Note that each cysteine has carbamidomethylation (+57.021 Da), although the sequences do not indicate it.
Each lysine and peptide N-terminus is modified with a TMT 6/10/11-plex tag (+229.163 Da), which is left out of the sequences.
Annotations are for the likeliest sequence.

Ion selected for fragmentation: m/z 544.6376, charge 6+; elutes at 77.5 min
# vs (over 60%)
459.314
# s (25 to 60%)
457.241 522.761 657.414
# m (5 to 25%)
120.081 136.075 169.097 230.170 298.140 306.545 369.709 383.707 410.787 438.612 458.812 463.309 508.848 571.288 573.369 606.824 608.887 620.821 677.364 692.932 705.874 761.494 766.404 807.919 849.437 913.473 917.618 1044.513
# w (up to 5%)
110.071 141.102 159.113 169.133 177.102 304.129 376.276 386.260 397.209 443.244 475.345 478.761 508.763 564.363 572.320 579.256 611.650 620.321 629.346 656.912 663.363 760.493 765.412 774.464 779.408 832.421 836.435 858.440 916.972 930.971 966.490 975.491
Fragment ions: 110.071 (imm(H)), 120.081 (imm(F)), 136.075 (imm(Y)), 141.102 (internal AP-CO), 169.097 (internal AP), 230.170 (intact tag), 298.140 (internal PAE), 306.545 (y4+++), 376.276 (y1), 383.707 (b5++), 397.209 (internal PAEV), 410.787 (y3++), 438.612 (y8+++), 457.241 (b6++), 459.314 (y4++), 463.309 (y2), 508.848 (y5++), 522.761 (b7++), 564.363 (y6-H2O++), 571.288 (b8++), 572.320 (b3), 573.369 (y6++), 608.887 (y7++), 620.821 (b9++), 629.346 (b4), 657.414 (y8++), 677.364 (b10++), 692.932 (y9++), 705.874 (b11++), 766.404 (b5), 774.464 (y10++), 779.408 (b12++), 807.919 (b13++), 849.437 (b14-H2O++), 858.440 (b14++), 913.473 (b6), 917.618 (y4), 930.971 (b15-H2O++), 966.490 (b16-H2O++), 975.491 (b16++), 1044.513 (b7)
Top candidate: LNDGHFMPVLGFGTYAPAEVPKSK (secure)
Modifications: only the fixed ones; Elemental formula: C143[13C]12H239N32[15N]3O39S; Monoisotopic mass: 3261.7829 Da; Error: -0.3 ppm; Backbone bonds with an ion: 21 of 23; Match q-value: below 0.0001; Neutral mass: 3261.782 Da; Residues whose order the peaks leave open: L1-D3

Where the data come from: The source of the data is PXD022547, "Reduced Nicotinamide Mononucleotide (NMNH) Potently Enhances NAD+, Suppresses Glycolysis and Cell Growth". Taxonomy: Homo sapiens. The proteins had been digested by trypsin. Spectra were recorded on Orbitrap Fusion Lumos using HCD fragmentation.